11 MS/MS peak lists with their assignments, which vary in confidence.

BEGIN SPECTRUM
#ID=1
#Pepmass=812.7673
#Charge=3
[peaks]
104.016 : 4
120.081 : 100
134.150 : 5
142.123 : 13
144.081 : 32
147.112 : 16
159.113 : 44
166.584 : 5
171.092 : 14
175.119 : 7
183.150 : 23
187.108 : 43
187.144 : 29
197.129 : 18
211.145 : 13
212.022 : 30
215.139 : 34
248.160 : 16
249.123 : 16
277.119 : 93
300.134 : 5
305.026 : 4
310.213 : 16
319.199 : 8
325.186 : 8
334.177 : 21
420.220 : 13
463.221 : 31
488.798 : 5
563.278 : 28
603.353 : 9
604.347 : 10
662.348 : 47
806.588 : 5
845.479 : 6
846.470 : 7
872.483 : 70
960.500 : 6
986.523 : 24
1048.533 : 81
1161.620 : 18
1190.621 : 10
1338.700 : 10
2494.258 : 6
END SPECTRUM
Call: ITLANNPSHLEFINPIVE[+14.0157]GSTR, 40%
Peak identities: imm. F = 120.08, y1 = 175.12, a2 = 187.14, b2-18 = 197.13, b2 = 215.14, b3-18 = 310.21, internal-INP = 325.19, y4 = 420.22, y5 = 563.28, y6 = 662.35, y8 = 872.48, y9 = 986.52, b11 = 1190.62

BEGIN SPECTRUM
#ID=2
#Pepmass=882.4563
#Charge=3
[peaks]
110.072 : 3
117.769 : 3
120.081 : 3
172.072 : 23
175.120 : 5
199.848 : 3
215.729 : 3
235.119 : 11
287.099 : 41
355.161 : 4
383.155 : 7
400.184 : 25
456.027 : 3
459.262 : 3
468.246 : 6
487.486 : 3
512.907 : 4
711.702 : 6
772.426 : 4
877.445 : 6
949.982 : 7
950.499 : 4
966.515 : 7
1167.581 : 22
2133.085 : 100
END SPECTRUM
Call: NGDLLPHFITVRN[+0.9840]GNSHAIENVAR, 85%
Error: +0.0 ppm
Intensity explained: 83%
From protein: Glycine--tRNA ligase beta subunit (glyS, P54381)
Residues: 291-314
Residues the ladder does not order: N1-G2, P6-H7, F8-N13, G14-H17, A18-E20, N21-A23
Peak identities: imm. H = 110.07, imm. F = 120.08, b2 = 172.07, y1 = 175.12, internal-PH = 235.12, b3 = 287.10, b4-17 = 383.16, b4 = 400.18, y4 = 459.26, y7 = 772.43, y17^2 = 949.98, y11 = 1167.58, y19 = 2133.09

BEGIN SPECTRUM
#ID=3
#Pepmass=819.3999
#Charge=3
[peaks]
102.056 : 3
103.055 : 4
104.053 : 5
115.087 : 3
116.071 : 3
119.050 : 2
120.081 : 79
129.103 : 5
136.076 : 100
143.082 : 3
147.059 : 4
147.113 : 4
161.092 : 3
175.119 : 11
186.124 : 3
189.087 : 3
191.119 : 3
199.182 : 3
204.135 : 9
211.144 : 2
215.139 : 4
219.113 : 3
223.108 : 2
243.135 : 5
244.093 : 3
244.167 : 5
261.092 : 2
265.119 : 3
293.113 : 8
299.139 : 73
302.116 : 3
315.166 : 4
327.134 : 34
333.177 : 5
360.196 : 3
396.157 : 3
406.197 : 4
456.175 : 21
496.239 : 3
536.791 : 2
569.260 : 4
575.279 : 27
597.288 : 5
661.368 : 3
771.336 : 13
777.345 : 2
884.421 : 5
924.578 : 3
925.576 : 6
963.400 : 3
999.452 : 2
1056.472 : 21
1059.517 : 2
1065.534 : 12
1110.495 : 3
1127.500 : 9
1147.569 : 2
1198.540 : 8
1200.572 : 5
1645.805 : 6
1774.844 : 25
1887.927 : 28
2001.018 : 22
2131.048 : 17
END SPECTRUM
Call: YYELIESEELDRILDE[+14.0157]GAER, 20% or YYELIESEELDRILDEGAE[+14.0157]R, 20%
Positional isomers that this scan does not fully resolve.
Peak identities, taking the likeliest candidate: imm. E = 102.06, imm. Y = 136.08, y1 = 175.12, internal-EL-28 = 215.14, internal-EL = 243.14, internal-YE-28 = 265.12, internal-YE = 293.11, a2 = 299.14, b2 = 327.13, internal-YEL = 406.20, b3 = 456.18, y9^2 = 536.79, b4 = 569.26, y5 = 575.28, y18^2 = 1065.53, y14 = 1645.81, y15 = 1774.84, y16 = 1887.93, y17 = 2001.02

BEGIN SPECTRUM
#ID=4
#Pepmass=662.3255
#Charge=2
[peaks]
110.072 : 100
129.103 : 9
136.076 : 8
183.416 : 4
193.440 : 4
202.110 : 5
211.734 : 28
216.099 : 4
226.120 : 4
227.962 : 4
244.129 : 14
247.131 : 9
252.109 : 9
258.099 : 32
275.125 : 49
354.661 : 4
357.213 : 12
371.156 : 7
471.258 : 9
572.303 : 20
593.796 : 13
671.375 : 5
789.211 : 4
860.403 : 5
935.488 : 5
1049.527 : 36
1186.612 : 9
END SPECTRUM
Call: HHNTYVTNLN[-17.0265]K, 70%
Peak identities: imm. H = 110.07, y1-18 = 129.10, imm. Y = 136.08, internal-NT = 216.10, y2-18 = 226.12, y2 = 244.13, a2 = 247.13, internal-HN = 252.11, b2 = 275.13, y3 = 357.21, b3-18 = 371.16, y4 = 471.26, y5 = 572.30, y10^2 = 593.80, y6 = 671.38, y8 = 935.49, y9 = 1049.53

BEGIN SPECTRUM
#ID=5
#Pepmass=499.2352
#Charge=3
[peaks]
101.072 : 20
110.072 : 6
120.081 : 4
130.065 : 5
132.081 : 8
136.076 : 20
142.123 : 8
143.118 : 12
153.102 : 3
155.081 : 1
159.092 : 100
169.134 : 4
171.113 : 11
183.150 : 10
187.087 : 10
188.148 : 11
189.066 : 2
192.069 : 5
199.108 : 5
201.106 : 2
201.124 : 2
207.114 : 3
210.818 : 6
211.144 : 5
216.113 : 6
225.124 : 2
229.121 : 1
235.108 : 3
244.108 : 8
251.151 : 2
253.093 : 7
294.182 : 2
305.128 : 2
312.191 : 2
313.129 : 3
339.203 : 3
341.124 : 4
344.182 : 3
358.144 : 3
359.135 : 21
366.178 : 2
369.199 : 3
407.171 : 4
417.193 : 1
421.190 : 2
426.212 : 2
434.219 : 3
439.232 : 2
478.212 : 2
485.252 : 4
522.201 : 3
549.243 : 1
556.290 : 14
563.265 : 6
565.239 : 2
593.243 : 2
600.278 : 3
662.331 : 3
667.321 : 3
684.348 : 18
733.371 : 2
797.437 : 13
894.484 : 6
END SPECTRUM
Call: ELPMEYAVEMNR[+14.0157], 35%
Peak identities: imm. Y = 136.08, b2-18 = 225.12, a3 = 312.19, y3-17 = 417.19, y3 = 434.22, y4 = 563.27, b5 = 600.28, y5 = 662.33, y6 = 733.37

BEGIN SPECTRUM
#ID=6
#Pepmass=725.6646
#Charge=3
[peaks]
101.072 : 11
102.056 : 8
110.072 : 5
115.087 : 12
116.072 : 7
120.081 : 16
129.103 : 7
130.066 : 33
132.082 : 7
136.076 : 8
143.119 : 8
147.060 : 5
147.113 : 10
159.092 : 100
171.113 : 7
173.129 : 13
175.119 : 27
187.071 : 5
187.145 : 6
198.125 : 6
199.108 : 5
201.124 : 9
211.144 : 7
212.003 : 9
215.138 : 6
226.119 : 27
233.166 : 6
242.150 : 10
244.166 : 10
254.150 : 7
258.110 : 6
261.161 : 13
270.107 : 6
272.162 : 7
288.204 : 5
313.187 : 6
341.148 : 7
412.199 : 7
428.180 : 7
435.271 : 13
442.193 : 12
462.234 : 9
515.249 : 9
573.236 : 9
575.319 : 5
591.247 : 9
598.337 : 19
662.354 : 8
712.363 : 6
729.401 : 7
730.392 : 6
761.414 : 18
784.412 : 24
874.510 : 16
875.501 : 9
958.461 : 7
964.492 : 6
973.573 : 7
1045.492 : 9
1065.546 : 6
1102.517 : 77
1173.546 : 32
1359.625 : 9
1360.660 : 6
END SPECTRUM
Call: E[+14.0157]TNTMPQWAGSC[+71.0371]WYFLR, 40%
Peak identities: imm. Q = 101.07, a1 = 116.07, imm. F = 120.08, imm. Y = 136.08, imm. W = 159.09, y1 = 175.12, internal-PQ-28 = 198.13, internal-PQ = 226.12, internal-FL-28 = 233.17, internal-FL = 261.16, y2 = 288.20, b3-18 = 341.15, internal-PQW = 412.20, y3 = 435.27, b4-18 = 442.19, b5-18 = 573.24, b5 = 591.25, y4 = 598.34, y5 = 784.41, y6 = 958.46, y7 = 1045.49, y8 = 1102.52, y9 = 1173.55, y10 = 1359.63

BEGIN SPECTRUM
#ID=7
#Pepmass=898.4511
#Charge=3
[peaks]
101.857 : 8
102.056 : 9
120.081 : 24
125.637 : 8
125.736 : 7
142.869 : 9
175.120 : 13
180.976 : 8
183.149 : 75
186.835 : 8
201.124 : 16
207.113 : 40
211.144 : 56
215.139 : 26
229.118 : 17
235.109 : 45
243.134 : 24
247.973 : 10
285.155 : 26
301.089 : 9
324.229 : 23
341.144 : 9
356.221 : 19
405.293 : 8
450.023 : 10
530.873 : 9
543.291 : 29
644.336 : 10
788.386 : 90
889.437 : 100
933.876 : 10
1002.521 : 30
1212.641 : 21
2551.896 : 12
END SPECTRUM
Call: SFLDENGFLDIETPILTGSTPE[+14.0157]GAR, 35%
Peak identities: imm. E = 102.06, imm. F = 120.08, y1 = 175.12, internal-PI-28 = 183.15, internal-LD-28 = 201.12, a2 = 207.11, internal-PI = 211.14, internal-LT = 215.14, internal-LD = 229.12, b2 = 235.11, internal-IE = 243.13, internal-PIL = 324.23, y5 = 543.29, y6 = 644.34, y8 = 788.39, y9 = 889.44, y10 = 1002.52, y12 = 1212.64

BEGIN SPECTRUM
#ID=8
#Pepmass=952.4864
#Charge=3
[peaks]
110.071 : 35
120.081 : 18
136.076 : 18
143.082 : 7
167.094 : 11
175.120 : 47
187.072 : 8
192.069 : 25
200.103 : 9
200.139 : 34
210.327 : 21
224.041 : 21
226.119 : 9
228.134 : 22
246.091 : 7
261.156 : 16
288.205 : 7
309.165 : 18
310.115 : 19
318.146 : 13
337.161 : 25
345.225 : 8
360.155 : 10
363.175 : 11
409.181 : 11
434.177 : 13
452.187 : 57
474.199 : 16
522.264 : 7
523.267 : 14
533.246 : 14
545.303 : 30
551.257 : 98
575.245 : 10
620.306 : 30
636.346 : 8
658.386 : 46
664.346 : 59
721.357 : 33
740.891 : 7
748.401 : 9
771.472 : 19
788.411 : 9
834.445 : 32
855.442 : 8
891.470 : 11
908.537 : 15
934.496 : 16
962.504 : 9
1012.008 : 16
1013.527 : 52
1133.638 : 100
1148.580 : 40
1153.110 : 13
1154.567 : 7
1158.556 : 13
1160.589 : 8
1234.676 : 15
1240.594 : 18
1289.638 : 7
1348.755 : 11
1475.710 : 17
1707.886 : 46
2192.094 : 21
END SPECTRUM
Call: no reliable match

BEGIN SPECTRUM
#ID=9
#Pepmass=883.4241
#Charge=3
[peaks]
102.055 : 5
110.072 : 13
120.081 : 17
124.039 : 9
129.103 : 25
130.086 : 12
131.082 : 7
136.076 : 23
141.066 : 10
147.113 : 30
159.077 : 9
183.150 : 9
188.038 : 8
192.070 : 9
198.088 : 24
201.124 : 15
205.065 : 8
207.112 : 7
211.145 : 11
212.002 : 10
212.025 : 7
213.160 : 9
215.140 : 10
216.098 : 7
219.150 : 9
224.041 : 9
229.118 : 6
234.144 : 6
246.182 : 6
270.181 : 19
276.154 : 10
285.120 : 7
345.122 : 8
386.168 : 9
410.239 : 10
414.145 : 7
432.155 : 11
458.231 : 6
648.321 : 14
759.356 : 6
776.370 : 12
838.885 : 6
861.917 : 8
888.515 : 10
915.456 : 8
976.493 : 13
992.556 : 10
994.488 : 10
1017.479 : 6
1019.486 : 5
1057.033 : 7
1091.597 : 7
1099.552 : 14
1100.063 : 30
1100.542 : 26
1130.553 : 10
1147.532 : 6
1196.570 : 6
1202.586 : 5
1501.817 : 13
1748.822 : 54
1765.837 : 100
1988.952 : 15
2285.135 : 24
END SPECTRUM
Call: GTGM[+15.9949]SPLAQILHDN[+0.9840]GYTVQGSDIEK, 60% or GTGM[+15.9949]SPLAQILHDNGYTVQGSDIEK with an M+1 precursor, 20%
The 1 Da shift has two readings: isotope or deamidation.
Peak identities, taking the likeliest candidate: imm. E = 102.06, imm. H = 110.07, y1-18 = 129.10, y1-17 = 130.09, a2 = 131.08, imm. Y = 136.08, b2-18 = 141.07, y1 = 147.11, b2 = 159.08, b3-18 = 198.09, b3 = 216.10, y2 = 276.15, b4-18 = 345.12, b5-64 = 386.17, internal-PLAQ = 410.24, b5-18 = 432.16, y6 = 648.32, y7-17 = 759.36, y7 = 776.37, y15^2 = 838.89, y9 = 976.49, y20^2 = 1100.06, y11 = 1196.57, y18 = 1988.95

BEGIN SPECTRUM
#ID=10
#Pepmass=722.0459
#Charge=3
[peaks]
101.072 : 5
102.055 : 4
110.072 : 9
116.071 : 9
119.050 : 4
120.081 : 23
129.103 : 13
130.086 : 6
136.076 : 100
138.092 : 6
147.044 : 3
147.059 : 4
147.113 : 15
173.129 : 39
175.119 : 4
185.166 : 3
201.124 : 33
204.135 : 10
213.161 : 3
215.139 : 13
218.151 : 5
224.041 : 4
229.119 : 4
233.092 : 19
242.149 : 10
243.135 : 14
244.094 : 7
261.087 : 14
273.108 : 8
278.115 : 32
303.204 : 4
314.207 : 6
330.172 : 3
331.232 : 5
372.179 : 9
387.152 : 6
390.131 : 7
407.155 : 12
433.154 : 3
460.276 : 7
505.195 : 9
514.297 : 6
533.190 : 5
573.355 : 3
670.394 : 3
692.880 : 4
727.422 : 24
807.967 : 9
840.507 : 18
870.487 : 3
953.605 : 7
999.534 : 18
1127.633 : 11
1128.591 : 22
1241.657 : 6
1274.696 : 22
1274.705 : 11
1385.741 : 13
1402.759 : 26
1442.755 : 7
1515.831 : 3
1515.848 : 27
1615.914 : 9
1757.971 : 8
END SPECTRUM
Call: YNEE[+14.0157]VIQFC[+71.0371]LIGRPNVGK, 40%
Peak identities: imm. Q = 101.07, imm. E = 102.06, imm. F = 120.08, y1-18 = 129.10, y1-17 = 130.09, imm. Y = 136.08, y1 = 147.11, internal-VI-28 = 185.17, y2 = 204.14, internal-VI = 213.16, internal-E[+14.0157]V-28 = 215.14, internal-IQ = 242.15, internal-E[+14.0157]V = 243.14, internal-NE = 244.09, b2-17 = 261.09, internal-EE[+14.0157] = 273.11, b2 = 278.12, y3 = 303.20, internal-EE[+14.0157]V = 372.18, internal-NEE[+14.0157] = 387.15, b3-17 = 390.13, b3 = 407.16, y5 = 514.30, b4-17 = 533.19, y6 = 670.39, y7 = 727.42, y14^2 = 807.97, y8 = 840.51, y15-18^2 = 870.49, y9 = 953.61, y10 = 1127.63, y11 = 1274.71, y12-17 = 1385.74, y12 = 1402.76, y13 = 1515.85, y15 = 1757.97

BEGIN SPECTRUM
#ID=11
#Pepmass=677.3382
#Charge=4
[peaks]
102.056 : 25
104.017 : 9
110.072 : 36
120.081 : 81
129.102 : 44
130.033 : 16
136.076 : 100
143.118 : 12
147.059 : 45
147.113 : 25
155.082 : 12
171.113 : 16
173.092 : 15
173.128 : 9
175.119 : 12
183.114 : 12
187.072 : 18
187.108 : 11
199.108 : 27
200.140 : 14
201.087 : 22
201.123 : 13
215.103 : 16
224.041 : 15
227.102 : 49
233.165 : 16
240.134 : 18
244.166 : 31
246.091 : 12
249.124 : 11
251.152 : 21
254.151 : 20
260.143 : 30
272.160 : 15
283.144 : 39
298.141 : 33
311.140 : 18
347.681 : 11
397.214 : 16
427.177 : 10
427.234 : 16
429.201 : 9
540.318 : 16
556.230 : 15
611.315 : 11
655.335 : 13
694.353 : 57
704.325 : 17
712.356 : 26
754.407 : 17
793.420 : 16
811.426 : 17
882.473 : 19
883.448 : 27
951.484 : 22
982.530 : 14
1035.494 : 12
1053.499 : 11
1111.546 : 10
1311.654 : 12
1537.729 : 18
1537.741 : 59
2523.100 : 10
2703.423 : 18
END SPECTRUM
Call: IHTSTATVAC[+71.0371]LPEAEEVEVDIHE[+14.0157]K, 40%
Peak identities: imm. E = 102.06, imm. H = 110.07, y1-18 = 129.10, y1 = 147.11, b2 = 251.15, y2-18 = 272.16, internal-PEA = 298.14, b7-18^2 = 347.68, b8-18^2 = 397.21, y3 = 427.23, internal-AEEV = 429.20, y4 = 540.32, internal-PEAEE = 556.23, b6 = 611.32, y5 = 655.34, b7-18 = 694.35, b7 = 712.36, y6 = 754.41, b8-18 = 793.42, b8 = 811.43, b9 = 882.47, y7 = 883.45, y8 = 982.53, y9 = 1111.55, y11 = 1311.65, y13 = 1537.74

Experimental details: Origin (species): Bacillus subtilis subsp. subtilis str. 168. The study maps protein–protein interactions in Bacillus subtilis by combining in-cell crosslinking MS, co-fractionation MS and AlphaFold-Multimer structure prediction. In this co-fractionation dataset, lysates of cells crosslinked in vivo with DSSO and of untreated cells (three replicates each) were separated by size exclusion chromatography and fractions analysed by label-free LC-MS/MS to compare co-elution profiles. The digesting enzyme was trypsin. What were the spectra measured on? Q Exactive.